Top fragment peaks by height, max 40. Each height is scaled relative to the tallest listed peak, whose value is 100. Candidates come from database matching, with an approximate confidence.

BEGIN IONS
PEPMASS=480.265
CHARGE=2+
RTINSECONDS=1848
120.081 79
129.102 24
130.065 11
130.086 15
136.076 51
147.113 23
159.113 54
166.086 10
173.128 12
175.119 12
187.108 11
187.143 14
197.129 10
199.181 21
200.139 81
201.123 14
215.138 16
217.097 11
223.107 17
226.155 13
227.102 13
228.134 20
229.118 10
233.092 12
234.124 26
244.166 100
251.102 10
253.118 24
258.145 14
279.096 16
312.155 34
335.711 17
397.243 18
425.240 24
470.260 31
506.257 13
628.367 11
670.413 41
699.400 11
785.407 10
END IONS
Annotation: 129.102 y1-H2O | 130.086 y1-NH3 | 147.113 y1 | 335.711 y6++ | 670.413 y6
Possible identities: {"ASMPVDIVK": "50%", "none of these": "50%"}
Precursor neutral mass: 958.515 Da

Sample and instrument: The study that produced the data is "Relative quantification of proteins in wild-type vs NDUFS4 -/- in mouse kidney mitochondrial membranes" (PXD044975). This one is from Mus musculus. The proteins were cleaved with trypsin. The instrument was Q Exactive HF, and the fragmentation method was HCD.